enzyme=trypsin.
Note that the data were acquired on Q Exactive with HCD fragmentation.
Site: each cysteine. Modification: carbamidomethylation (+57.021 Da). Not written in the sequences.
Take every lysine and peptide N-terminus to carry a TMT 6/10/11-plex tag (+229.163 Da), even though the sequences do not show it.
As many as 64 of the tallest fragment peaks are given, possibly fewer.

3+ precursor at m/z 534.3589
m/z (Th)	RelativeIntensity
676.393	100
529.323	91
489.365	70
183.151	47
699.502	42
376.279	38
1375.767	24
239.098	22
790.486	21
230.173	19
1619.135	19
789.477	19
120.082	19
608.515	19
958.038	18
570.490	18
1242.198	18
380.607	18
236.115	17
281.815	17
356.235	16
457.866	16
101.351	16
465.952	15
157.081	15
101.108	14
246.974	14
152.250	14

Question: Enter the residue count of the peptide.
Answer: The peptide has 10 residues.

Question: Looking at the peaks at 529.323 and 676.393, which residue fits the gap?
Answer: The gap equals 147.070 and corresponds to phenylalanine (F), which has a residue mass of 147.068.

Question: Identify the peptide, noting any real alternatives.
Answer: ALDFILPLIK (secure)

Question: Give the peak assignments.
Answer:
* 676.393 = b_4
* 529.323 = b_3
* 489.365 = y_2
* 699.502 = y_4
* 376.279 = y_1
* 230.173 = whole tag
* 789.477 = b_5
* 120.082 = imm. F

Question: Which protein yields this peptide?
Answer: Collagen alpha-5(VI) chain (Col6a5, A6H584, Mus musculus), residues 556 to 565.

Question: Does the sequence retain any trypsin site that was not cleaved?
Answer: None were missed.

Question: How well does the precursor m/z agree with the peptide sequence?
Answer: The mass error is +11.2 ppm, as the calculated m/z is 534.3529.

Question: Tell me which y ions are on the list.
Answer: y1, y2 and y4.